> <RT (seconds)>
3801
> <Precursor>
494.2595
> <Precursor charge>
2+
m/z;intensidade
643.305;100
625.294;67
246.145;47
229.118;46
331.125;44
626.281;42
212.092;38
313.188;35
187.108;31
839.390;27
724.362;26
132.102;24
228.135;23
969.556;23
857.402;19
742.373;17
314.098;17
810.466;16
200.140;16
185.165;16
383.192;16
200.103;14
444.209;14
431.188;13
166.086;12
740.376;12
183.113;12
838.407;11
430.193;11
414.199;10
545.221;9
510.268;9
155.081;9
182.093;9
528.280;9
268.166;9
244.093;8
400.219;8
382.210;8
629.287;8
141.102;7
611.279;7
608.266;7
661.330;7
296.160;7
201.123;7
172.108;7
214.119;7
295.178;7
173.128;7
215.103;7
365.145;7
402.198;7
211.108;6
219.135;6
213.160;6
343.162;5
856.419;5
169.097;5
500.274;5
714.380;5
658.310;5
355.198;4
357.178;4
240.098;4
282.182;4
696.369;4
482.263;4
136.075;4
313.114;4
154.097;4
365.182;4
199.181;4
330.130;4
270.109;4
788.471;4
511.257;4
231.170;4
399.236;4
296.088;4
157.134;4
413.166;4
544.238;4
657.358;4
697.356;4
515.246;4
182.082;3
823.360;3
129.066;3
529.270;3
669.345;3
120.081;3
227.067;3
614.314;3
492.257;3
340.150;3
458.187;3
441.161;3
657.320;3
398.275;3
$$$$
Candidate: QAISQDVNL
Confidence: almost certain
Next best: none found
Precursor mass error: +1.2 ppm
Intensity explained: 63%
Cleavages seen: 7 of 8
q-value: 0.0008
Protein: Nuclear factor erythroid 2-related factor 3 (NFE2L3, Q9Y4A8)
Residues the ladder does not order: Q1-A2
What each peak is:
- y1, 132.102
- y2, 246.145
- b2, 200.103
- b3, 313.188
- b4, 400.219
- b5, 528.280
- b6, 643.305
- b7, 742.373
- b8, 856.419
- y2-H2O, 228.135
- y2-NH3, 229.118
- y6-H2O, 657.320
- y6-NH3, 658.310
- b2-H2O, 182.093
- b3-H2O, 295.178
- b3-NH3, 296.160
- b4-H2O, 382.210
- b4-NH3, 383.192
- b5-H2O, 510.268
- b5-NH3, 511.257
- b6-H2O, 625.294
- b6-NH3, 626.281
- b7-H2O, 724.362
- b8-H2O, 838.407
- b8-NH3, 839.390
- a2, 172.108
- a7, 714.380
- int IS-CO, 173.128
- int IS-H2O, 183.113
- int DV-CO, 187.108
- int IS, 201.123
- int VN, 214.119
- int DV, 215.103
- int QD, 244.093
- int SQD-H2O, 313.114
- int SQD, 331.125
- int QDV, 343.162
- int SQDV, 430.193
- int ISQD, 444.209

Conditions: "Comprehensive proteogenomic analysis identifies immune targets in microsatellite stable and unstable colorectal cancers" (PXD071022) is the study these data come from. The sample originates from Homo sapiens. Sample details: material: primary tumor tissue (rectum); clinical group: rectum adenocarcinoma; extract: HLA class I peptides (W6/32 immunoprecipitation). The peptides were measured without protease digestion. Note that the instrument was Orbitrap Ascend.